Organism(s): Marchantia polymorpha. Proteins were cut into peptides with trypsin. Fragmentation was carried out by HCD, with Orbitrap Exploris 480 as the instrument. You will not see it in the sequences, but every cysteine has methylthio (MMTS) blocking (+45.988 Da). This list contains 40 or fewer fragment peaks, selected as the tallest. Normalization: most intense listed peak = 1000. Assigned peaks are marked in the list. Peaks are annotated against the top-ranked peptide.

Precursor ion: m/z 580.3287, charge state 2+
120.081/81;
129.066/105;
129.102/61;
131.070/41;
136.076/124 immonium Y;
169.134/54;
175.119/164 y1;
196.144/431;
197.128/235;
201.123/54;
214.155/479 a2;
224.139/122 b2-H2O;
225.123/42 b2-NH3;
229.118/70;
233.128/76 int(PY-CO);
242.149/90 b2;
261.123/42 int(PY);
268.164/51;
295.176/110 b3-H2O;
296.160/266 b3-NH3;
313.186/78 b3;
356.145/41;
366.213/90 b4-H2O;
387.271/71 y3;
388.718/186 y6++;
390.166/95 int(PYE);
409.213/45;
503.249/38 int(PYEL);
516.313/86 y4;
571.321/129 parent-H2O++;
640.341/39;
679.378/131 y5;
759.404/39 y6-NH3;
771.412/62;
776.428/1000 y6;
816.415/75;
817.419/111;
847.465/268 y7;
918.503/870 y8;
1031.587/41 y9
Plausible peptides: {"QIAAPYELVR": 0.99}
PTMs: none
Chemical formula: C53H86N14O15
Calculated mass: 1158.6397 Da
Precursor error: +2.7 ppm
Share of listed intensity explained: 75%
Cleavages seen: 8 of 9
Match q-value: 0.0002
From protein: pyridoxal 5'-phosphate synthase (glutamine hydrolyzing) (AXG93_2590s1040, A0A176VQC0)
Position in protein: 204-213
Protein's organism: Marchantia polymorpha
Measured neutral mass: 1158.643 Da
Stretches of unproven order: L8-V9